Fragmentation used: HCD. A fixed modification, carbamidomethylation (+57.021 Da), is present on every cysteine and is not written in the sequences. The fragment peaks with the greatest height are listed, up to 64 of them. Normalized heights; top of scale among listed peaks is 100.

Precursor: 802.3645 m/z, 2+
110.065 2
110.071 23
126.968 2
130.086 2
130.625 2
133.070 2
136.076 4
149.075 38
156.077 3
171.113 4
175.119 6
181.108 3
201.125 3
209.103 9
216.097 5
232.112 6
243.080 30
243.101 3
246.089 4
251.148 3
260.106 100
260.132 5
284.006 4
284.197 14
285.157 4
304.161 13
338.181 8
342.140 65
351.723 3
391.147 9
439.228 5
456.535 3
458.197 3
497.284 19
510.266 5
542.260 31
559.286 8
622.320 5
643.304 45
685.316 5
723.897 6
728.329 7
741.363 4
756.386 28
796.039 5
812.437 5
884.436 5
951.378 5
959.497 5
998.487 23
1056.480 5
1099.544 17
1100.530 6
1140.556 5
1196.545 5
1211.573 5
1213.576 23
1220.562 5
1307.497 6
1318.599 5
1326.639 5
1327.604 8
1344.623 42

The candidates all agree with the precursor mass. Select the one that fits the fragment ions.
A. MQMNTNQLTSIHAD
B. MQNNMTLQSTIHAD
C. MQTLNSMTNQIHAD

(A)
The counts of b and y ions that match are 11 for A, 5 for B and 3 for C.

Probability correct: 99%
Ions assigned:
y_3 342.140
y_5 542.260
y_6 643.304
y_7 756.386
y_8 884.436
y_9 998.487
y_10 1099.544
y_11 1213.576
y_12 1344.623
b_2 260.106
b_3 391.147
y_11-17 1196.545
y_12-17 1327.604
y_13-17(2+) 728.329
b_2-17 243.080
a_2 232.112
int HA-28 181.108
int SI 201.125
int HA 209.103
int NT 216.097
int MN 246.089
int IH 251.148
int SIH 338.181
int TSIH 439.228
int NTNQ 458.197
immonium H 110.071